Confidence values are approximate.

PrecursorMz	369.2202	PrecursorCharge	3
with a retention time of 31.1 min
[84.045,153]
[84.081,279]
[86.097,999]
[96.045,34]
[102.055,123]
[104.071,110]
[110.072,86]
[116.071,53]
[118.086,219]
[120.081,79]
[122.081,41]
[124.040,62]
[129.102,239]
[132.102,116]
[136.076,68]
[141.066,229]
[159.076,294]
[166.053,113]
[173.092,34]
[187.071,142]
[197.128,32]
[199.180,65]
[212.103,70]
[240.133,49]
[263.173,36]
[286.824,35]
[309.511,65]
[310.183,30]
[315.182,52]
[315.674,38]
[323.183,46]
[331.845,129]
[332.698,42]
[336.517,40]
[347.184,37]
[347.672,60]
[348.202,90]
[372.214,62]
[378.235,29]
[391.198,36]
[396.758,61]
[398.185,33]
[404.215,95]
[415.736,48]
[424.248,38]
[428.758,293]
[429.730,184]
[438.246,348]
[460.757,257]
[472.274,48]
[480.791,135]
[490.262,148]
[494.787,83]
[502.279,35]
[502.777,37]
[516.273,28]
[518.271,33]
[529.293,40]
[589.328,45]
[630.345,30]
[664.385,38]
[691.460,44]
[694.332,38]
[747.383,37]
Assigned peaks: 118.086 y1 +V, 664.385 b5, 332.698 b5++, 438.246 b7++ +PN, 494.787 b8++ +I, 240.133 b2-H2O, 429.730 b7-NH3++, 84.045 E-H2O immonium, 84.081 K-NH3 immonium, 86.097 L/I immonium, 102.055 E immonium, 110.072 H immonium
Suggested sequence: KELRHPNIV (confidence 90%)
PTMs: none | Backbone bonds with an ion: 3 of 8 | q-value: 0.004 | Neutral mass: 1104.639 Da

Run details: The sample was taken from Homo sapiens. Recorded for this sample: strain: HMy2.C1R transfected with HLA-B*40:02; material: B lymphoblastoid cells; extract: HLA class I-bound peptides (W6/32 immunoaffinity, acid elution). Prep note: protease digestion skipped. The instrument in this experiment was Q Exactive; ions were fragmented by HCD.